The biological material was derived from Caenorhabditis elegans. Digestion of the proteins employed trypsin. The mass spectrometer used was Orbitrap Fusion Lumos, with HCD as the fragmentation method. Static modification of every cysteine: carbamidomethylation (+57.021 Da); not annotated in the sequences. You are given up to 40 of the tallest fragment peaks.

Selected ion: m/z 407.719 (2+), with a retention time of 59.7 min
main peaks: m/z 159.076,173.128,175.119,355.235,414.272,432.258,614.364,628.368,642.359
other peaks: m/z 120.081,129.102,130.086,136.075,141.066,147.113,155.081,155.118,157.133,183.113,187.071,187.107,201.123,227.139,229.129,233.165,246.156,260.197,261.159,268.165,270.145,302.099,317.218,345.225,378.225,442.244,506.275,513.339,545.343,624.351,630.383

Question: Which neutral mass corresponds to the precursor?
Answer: Subtract 1.00728 from the m/z and multiply the result by 2: 813.423 Da.

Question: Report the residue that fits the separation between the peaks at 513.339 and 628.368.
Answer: The separation is 115.029, consistent with aspartate (D) at residue mass 115.027.

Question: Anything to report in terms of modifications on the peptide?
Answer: The answer is no.

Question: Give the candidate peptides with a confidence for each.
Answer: {"DADVPGLK": "99%"}

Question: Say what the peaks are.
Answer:
- 129.102: y1-H2O
- 130.086: y1-NH3
- 147.113: y1
- 159.076: a2
- 187.071: b2
- 260.197: y2
- 268.165: PGL internal
- 302.099: b3
- 317.218: y3
- 414.272: y4
- 513.339: y5
- 628.368: y6

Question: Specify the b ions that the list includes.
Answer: b2 and b3.